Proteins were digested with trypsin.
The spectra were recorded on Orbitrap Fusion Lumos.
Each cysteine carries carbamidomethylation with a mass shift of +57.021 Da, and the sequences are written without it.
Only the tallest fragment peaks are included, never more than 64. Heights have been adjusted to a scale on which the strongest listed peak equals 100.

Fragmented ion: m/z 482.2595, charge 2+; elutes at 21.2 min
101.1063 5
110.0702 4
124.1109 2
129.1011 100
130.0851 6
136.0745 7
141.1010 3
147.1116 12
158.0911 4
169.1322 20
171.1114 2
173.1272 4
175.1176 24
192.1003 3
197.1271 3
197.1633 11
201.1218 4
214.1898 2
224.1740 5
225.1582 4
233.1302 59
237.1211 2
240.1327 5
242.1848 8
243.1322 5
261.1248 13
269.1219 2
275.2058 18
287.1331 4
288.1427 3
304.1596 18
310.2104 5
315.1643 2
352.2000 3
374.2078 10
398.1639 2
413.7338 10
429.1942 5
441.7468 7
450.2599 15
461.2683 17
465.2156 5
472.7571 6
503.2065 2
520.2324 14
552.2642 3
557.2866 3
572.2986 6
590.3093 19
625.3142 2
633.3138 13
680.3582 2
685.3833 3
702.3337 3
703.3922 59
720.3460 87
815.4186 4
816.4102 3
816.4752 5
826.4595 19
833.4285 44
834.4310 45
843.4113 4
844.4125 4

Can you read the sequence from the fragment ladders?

Precursor (2+) at m/z 482.2595: neutral mass 962.504 Da.

With water plus a proton (19.018) as the starting point, the y ladder from the C-terminus reads:
y1 147.1116: +128.0938 = K
y2 275.2058: +128.0942 = K
y(n) 461.2683: +186.0625 = a gap that may be W, or A + D, or E + G (this step gives no order)
y(n) 590.3093: +129.0410 = E
y(n) 703.3922: +113.0829 = L/I
y(n) 816.4752: +113.0830 = L/I
Interval from the last y ion to the full peptide (MH+): 147.04 = M(+15.99)

b series from the N-terminal end, starting value H+ (1.007):
b2 261.1248: +260.1175 = a gap that may be L/I + M(+15.99), or P + Y (this step gives no order)
b3 374.2078: +113.0830 = L/I

That gives M[Oxidation]LLE[186.0625 Da]KK; these steps do not settle the rest. Any L could be I.

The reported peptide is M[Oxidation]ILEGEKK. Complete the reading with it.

Gap 186.0625 -> GE (186.064)
Whole peptide: calculated 962.511 Da, measured 962.504.

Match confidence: firm, 99%
Assignments: 129.1011 = y1-H2O, 233.1302 = a2, 703.3922 = y6, 590.3093 = y5, 275.2058 = y2, 461.2683 = y4, 450.2599 = precursor-CH4SO++, 261.1248 = b2, 147.1116 = y1, 374.2078 = b3, 130.0851 = y1-NH3, 572.2986 = y5-H2O, 101.1063 = imm. K, 429.1942 = int LEGE, 816.4752 = y7, 310.2104 = b3-CH4SO, 685.3833 = y6-H2O, 352.2000 = y6++, 197.1271 = b2-CH4SO, 625.3142 = b6-CH4SO, 315.1643 = int GEK
Likely co-fragmented peptide: KLSLSEER (2+), giving 175.1176 = y1, 242.1848 = b2, 304.1596 = y2, 520.2324 = y4, 633.3138 = y5, 720.3460 = y6, 833.4285 = y7